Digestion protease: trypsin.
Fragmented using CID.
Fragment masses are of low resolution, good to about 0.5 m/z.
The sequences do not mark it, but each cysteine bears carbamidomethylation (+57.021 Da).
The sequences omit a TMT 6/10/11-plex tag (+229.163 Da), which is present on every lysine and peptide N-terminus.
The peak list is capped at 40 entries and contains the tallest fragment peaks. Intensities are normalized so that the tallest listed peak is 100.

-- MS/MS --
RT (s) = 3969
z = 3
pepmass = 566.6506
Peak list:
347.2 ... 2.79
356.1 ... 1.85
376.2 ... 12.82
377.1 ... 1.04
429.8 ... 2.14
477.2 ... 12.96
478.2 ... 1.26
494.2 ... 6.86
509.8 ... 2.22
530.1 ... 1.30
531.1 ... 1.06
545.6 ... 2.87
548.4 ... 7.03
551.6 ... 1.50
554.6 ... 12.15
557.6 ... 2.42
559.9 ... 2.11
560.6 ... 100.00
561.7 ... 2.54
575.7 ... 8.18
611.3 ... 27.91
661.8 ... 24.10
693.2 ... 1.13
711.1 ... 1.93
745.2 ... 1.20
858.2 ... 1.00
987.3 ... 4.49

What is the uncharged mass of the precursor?
1696.930 Da. Working: subtract the proton mass 1.00728 from the m/z, then multiply by 3.

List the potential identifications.
DITGELEYATK
Estimated probability: 0.99

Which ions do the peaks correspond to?
376.2 y1, 377.1 y1 M+1, 429.8 b6^2+, 477.2 y2 or y6^2+, 494.2 b7^2+, 548.4 y3, 560.6 p-18^3+, 575.7 b8^2+, 611.3 b9^2+, 661.8 b10^2+, 745.2 b5, 987.3 b7